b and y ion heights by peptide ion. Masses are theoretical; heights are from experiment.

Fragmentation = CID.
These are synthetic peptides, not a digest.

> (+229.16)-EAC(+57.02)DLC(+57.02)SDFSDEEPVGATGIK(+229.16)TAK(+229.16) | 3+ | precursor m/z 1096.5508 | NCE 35
359.213; 0.04 b1+
376.276; 0.11 y1+
430.250; 0.07 b2+
447.313; 0.04 y2+
453.313; 0.03 y4++
509.855; 0.03 y5++
538.366; 0.07 y6++
548.361; 0.08 y3+
588.889; 0.07 y7++
590.281; 0.04 b3+
624.408; 0.03 y8++
652.919; 0.21 y9++
702.453; 0.03 y10++
705.307; 0.44 b4+
750.979; 1.00 y11++
815.501; 0.20 y12++
818.392; 0.23 b5+
880.022; 0.61 y13++
905.618; 0.21 y4+
937.535; 0.06 y14++
978.422; 0.21 b6+
981.051; 0.14 y15++
1018.703; 0.13 y5+
1054.586; 0.83 y16++
1065.454; 0.61 b7+
1075.724; 0.69 y6+
1112.099; 0.06 y17++
1155.615; 0.11 y18++
1176.772; 0.24 y7+
1180.481; 0.52 b8+
1235.630; 0.14 y19++
1247.809; 0.07 y8+
1292.172; 0.27 y20++
1304.830; 0.28 y9+
1327.550; 0.17 b9+
1349.686; 0.04 y21++
1370.646; 0.18 b21++
1403.899; 0.07 y10+
1414.582; 0.07 b10+
1421.170; 0.13 b22++
1429.701; 0.08 y22++
1456.688; 0.08 b23++
1465.220; 0.20 y23++
1500.951; 0.39 y11+
1529.609; 0.46 b11+
1629.994; 0.03 y12+
1658.651; 0.13 b12+
1759.037; 0.06 y13+
1787.694; 0.46 b13+
1874.063; 0.01 y14+
1961.096; 0.01 y15+
1983.815; 0.07 b15+

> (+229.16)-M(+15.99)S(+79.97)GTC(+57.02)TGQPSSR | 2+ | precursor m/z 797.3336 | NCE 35
262.151; 0.03 y2+
377.206; 0.07 b1+
446.236; 1.00 y4+
446.701; 0.16 y8++
497.225; 0.01 y9++
525.735; 0.01 y10++
544.204; 0.09 b2+
574.294; 0.06 y5+
601.225; 0.02 b3+
609.234; 0.01 y11++
631.316; 0.20 y6+
702.273; 0.12 b4+
732.363; 0.17 y7+
862.304; 0.04 b5+
892.394; 0.17 y8+
963.351; 0.01 b6+
993.442; 0.05 y9+
1020.373; 0.02 b7+
1050.463; 0.85 y10+
1148.432; 0.43 b8+
1217.462; 0.05 y11+
1419.548; 0.02 b11+

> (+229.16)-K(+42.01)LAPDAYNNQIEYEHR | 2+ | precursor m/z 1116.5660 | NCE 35
312.178; 0.02 y2+
400.276; 0.48 b1+
441.220; 0.02 y3+
513.360; 0.51 b2+
584.397; 0.74 b3+
604.284; 0.18 y4+
681.450; 0.01 b4+
693.864; 0.01 b10++
733.326; 0.10 y5+
750.406; 0.01 b11++
796.477; 0.82 b5+
824.871; 0.04 y13++
846.410; 0.08 y6+
860.390; 0.01 y14++
867.514; 0.10 b6+
916.932; 0.01 y15++
974.469; 0.05 y7+
1029.510; 0.07 b15++
1030.577; 0.13 b7+
1088.512; 0.11 y8+
1144.620; 0.06 b8+
1202.555; 0.12 y9+
1258.663; 0.06 b9+
1365.618; 0.12 y10+
1386.721; 0.09 b10+
1436.655; 1.00 y11+
1499.806; 0.10 b11+
1551.682; 0.05 y12+
1628.848; 0.15 b12+
1648.735; 0.88 y13+
1719.772; 0.34 y14+
1791.911; 0.05 b13+
1832.856; 0.23 y15+
1920.954; 0.16 b14+